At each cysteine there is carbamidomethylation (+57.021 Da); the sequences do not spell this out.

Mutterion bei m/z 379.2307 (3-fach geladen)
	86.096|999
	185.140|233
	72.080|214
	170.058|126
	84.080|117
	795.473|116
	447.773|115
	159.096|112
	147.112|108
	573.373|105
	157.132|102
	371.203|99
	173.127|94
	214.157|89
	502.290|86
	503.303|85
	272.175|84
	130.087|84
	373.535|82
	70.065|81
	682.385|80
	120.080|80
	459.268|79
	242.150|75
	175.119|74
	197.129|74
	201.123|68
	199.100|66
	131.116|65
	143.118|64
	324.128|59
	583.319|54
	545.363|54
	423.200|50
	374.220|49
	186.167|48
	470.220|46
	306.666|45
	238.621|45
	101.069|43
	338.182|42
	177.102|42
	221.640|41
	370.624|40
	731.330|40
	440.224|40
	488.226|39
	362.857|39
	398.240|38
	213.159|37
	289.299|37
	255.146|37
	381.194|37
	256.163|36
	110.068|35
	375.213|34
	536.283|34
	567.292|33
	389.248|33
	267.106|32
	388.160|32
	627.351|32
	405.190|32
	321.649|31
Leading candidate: IQVIVDHALK, toss-up, 50% or LQVIVDHALK, toss-up, 50%
Leucine and isoleucine cannot be told apart here.
Marked peaks (best match): V immonium 72.080, K-NH3 immonium 84.080, L/I immonium 86.096, Q immonium 101.069, y1-NH3 130.087, y1 147.112, a2 214.157, b2 242.150, internal-DHA 324.128, y7^2+ 398.240, internal-VDHA 423.200, y8^2+ 447.773, y5 583.319, y6 682.385, y7 795.473

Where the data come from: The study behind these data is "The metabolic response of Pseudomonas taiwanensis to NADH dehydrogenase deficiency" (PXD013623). The biological source of the sample is Pseudomonas taiwanensis. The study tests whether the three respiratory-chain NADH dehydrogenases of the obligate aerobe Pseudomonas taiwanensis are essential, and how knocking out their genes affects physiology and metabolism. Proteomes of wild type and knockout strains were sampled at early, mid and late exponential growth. Digestion was done with trypsin. Instrument: 6550 iFunnel Q-TOF LC/MS.